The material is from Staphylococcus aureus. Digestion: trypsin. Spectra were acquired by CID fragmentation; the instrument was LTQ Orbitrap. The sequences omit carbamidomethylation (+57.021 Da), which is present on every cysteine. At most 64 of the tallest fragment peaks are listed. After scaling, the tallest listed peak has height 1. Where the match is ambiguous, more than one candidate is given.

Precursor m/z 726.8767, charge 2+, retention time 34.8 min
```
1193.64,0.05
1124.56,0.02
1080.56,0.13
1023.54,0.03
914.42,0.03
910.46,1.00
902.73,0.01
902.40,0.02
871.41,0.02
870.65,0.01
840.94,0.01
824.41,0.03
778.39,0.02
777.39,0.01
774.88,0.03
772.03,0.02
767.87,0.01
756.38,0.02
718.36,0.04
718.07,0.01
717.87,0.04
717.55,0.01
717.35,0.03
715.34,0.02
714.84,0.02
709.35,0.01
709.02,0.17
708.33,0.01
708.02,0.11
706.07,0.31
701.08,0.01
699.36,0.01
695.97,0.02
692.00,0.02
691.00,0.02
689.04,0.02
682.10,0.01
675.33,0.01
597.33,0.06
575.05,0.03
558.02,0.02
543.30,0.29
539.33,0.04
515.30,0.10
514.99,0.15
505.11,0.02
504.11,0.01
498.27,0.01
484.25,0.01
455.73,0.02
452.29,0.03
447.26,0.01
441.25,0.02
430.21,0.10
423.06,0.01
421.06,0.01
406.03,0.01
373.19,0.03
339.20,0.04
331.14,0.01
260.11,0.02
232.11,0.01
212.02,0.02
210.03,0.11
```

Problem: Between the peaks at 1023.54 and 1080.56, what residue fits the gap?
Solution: It works out to 57.02, which fits glycine (G) (residue mass 57.02).

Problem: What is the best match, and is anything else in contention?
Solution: CVIGLPGGCPLGPR (confident)

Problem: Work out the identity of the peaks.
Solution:
232.11,a2
260.11,b2
373.19,b3
430.21,b4
455.73,y9++
515.30,a5
539.33,y5
543.30,b5
597.33,y12++
699.36,y6
717.87,precursor-H2O++
718.36,precursor-NH3++
756.38,y7
910.46,y9
914.42,b9
1023.54,y10
1080.56,y11
1124.56,b11
1193.64,y12